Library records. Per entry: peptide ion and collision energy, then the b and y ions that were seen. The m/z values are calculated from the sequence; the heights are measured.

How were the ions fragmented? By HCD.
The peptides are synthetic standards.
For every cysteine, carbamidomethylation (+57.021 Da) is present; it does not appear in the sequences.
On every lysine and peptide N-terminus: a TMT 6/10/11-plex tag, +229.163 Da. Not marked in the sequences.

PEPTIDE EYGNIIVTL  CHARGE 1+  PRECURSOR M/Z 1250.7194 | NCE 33
(1119.625, 9.0) b8 | (1018.577, 38.0) b7 | (919.509, 82.0) b6
(806.425, 100.0) b5 | (693.341, 92.0) b4 | (579.298, 13.0) b3
(522.276, 17.0) b2 | (359.213, 28.0) b1 | (233.150, 1.0) y2

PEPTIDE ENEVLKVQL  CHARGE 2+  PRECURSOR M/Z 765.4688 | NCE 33
(1270.777, 2.0) b7 | (1171.709, 13.0) b6 | (1057.682, 5.0) y7
(928.639, 12.0) y6 | (829.571, 17.0) y5 | (814.451, 20.0) b5
(716.487, 19.0) y4 | (701.367, 25.0) b4 | (699.922, 100.0) b8++
(635.892, 83.0) b7++ | (602.298, 26.0) b3 | (586.366, 74.0) y8++
(473.256, 9.0) b2 | (415.289, 1.0) y5++ | (359.213, 25.0) b1
(260.160, 3.0) y2

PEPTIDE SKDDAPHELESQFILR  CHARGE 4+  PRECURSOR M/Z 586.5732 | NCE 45
(1134.615, 2.0) y9 | (1005.573, 3.0) y8 | (904.514, 2.0) b4
(892.489, 4.0) y7 | (763.446, 6.0) y6 | (676.414, 2.0) y5
(669.856, 2.0) b8++ | (605.335, 2.0) b7++ | (548.355, 3.0) y4
(536.806, 10.0) b6++ | (488.279, 60.0) b5++ | (452.761, 100.0) b4++
(446.907, 3.0) b8+++ | (403.892, 3.0) b7+++ | (401.287, 2.0) y3
(395.247, 9.0) b3++ | (337.734, 2.0) b2++ | (288.203, 3.0) y2
(175.119, 10.0) y1

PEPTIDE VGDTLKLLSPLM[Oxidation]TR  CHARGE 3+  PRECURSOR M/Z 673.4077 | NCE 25
(946.539, 8.0) y8 | (922.552, 12.0) b13++ | (872.028, 9.0) b12++
(845.492, 16.0) y13++ | (833.455, 10.0) y7 | (798.510, 13.0) b11++
(759.468, 97.0) y11++ | (720.371, 22.0) y6 | (715.419, 5.0) b5
(708.944, 5.0) y10++ | (693.442, 41.0) b9++ | (649.926, 69.0) b8++
(633.339, 15.0) y5 | (602.335, 4.0) b4 | (593.384, 48.0) b7++
(536.842, 42.0) b6++ | (501.287, 100.0) b3 | (423.202, 1.0) y3
(386.260, 4.0) b2 | (329.239, 26.0) b1 | (317.173, 3.0) y5++
(276.167, 5.0) y2 | (175.119, 18.0) y1

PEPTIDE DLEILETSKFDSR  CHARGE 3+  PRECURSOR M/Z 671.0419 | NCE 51
(942.535, 2.0) b6 | (813.492, 4.0) b5 | (700.408, 13.0) b4
(587.324, 64.0) b3 | (524.246, 2.0) y4 | (458.281, 25.0) b2
(377.178, 3.0) y3 | (345.197, 65.0) b1 | (262.151, 100.0) y2
(175.119, 30.0) y1